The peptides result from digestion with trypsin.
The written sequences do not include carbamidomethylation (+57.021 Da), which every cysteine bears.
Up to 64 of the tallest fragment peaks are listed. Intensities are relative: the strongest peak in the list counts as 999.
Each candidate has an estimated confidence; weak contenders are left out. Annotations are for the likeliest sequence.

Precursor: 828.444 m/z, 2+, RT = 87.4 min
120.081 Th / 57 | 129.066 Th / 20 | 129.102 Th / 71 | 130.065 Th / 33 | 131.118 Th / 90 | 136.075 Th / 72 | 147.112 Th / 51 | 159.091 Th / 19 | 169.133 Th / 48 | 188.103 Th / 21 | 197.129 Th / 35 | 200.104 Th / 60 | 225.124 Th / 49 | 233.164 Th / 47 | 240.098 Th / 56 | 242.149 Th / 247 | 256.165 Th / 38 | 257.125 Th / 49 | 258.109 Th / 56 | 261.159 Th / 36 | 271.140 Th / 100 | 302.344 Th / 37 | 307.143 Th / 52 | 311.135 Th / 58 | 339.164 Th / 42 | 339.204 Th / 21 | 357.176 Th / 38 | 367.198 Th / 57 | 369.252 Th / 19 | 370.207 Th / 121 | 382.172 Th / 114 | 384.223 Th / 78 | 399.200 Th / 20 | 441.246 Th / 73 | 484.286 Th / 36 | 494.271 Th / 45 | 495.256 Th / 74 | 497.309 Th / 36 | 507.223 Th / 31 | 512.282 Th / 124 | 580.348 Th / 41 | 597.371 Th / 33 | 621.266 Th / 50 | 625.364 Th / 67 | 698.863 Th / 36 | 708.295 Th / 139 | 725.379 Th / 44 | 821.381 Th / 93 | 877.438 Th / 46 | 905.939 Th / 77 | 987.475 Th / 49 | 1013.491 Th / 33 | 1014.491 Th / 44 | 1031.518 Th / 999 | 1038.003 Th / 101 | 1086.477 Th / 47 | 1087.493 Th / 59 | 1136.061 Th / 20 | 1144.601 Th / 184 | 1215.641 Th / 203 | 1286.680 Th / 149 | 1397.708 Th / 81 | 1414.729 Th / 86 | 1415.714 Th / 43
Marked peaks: y_1 +K 147.112; y_2 +C 307.143; y_4 +AE 507.223; y_5 +N 621.266; y_6 +S 708.295; y_7 +L 821.381; y_9 +PL 1031.518; y_10 +L 1144.601; y_11 +A 1215.641; y_12 +A 1286.680; y_13 +Q 1414.729; b_2 +LQ 242.149; b_3 +Q 370.207; b_4 +A 441.246; b_5 +A 512.282; b_6 +L 625.364; y_1-18 129.102; y_9-17 1014.491; y_13-17 1397.708; y_13-18^2 698.863; b_2-17 225.124; b_5-18 494.271; b_5-17 495.256; a_5 484.286; a_6 597.371; internal-QA 200.104; internal-AAL 256.165; internal-QQ 257.125; internal-QAA 271.140; internal-QAAL 384.223; internal-QQAA 399.200
Suggested sequence: LQQAALPLLSNAECK
Conf.: 99%
Formula: C71H122N20O23S
Explained intensity: 69%
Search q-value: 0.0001
Neutral mass: 1654.873 Da
Residues whose order the peaks leave open: L1-Q2, P7-L8, A12-E13